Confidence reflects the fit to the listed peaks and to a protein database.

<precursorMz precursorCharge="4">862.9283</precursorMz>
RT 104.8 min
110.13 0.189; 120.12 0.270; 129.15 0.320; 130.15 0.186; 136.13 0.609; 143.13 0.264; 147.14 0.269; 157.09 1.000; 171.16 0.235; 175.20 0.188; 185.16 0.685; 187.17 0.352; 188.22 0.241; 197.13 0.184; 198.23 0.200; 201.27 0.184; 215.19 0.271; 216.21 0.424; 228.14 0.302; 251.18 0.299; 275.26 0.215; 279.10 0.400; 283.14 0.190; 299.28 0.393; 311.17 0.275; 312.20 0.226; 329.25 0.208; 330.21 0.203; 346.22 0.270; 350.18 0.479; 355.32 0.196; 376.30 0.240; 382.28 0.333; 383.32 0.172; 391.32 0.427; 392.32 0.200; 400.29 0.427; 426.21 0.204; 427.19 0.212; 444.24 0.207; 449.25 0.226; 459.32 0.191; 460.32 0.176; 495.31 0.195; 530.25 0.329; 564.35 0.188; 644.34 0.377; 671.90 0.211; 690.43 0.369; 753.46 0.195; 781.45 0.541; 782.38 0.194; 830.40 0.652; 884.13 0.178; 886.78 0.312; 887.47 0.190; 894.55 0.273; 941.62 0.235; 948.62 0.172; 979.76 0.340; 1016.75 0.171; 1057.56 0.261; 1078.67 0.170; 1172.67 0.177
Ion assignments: 147.14 y1 +K, 275.26 y3 +GA, 346.22 y4 +A, 459.32 y5 +L, 530.25 y6 +A, 644.34 y7 +N, 781.45 y8 +H, 391.32 y8^2, 894.55 y9 +L, 1057.56 y10 +Y, 1172.67 y11 +D, 671.90 y13^2 +GL, 753.46 y14^2 +Y, 884.13 y16^2 +FN, 948.62 y17^2 +E, 830.40 y23^3, 886.78 y25^3 +AV, 979.76 y27^3 +DY, 185.16 b2 +AL, 299.28 b3 +N, 400.29 b4 +T, 129.15 y1-H2O, 382.28 b4-H2O, 495.31 b5-H2O, 157.09 a2, 110.13 imm H, 120.12 imm F, 136.13 imm Y, 782.38 y8 13C
Assignment: ALNTLDYAVGNLGNHEFNYGLDYLHNALAGAK, probability 0.99
PTMs: none
Molecular formula: C155H230N42O48
Error: -0.2 ppm
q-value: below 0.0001
Neutral mass: 3447.684 Da

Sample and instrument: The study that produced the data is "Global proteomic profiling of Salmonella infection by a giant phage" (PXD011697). Origin (species): Salmonella phage SPN3US. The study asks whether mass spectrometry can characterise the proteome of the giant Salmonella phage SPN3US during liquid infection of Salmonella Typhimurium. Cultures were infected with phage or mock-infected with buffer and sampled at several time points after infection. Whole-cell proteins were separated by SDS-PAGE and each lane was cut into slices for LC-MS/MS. Conditions of this sample: material: cells; medium: M9CA medium with glucose. The proteins had been digested by trypsin. MS/MS acquired on Orbitrap Fusion Lumos. MS2 resolution: low (0.5 m/z tolerance).